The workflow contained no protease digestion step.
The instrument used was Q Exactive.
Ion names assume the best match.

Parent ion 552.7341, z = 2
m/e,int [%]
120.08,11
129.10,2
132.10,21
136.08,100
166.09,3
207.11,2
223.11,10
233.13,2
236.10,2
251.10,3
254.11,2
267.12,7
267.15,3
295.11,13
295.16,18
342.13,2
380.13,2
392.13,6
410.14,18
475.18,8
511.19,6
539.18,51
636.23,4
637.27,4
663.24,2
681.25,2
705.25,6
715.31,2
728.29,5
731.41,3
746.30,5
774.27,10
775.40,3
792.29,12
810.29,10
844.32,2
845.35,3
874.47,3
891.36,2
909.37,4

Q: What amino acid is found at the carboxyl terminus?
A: L/I, leucine or isoleucine.

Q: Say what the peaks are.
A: y1 132.10 | immonium Y 136.08 | SY-CO internal 223.11 | SY internal 251.10 | a2 267.12 | b2 295.11 | y2 295.16 | DEP internal 342.13 | b3-H2O 392.13 | b3 410.14 | b4-CH4SO 475.18 | a4 511.19 | b4 539.18 | b5 636.23 | b6-H2O 705.25 | b7-CH4SO 746.30 | b7-H2O 792.29 | b7 810.29 | b8-CH4SO 909.37

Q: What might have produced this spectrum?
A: M[Oxidation]FDEPSSYL
How sure: firm

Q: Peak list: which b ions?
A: b2, b3, b4, b5 and b7.

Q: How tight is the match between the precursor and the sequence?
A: The error is +5.0 ppm, given a calculated m/z of 552.7313.

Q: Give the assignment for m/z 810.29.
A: The peak at m/z 810.29 is b7: the first 7 residues (MFDEPSS), charge 1+.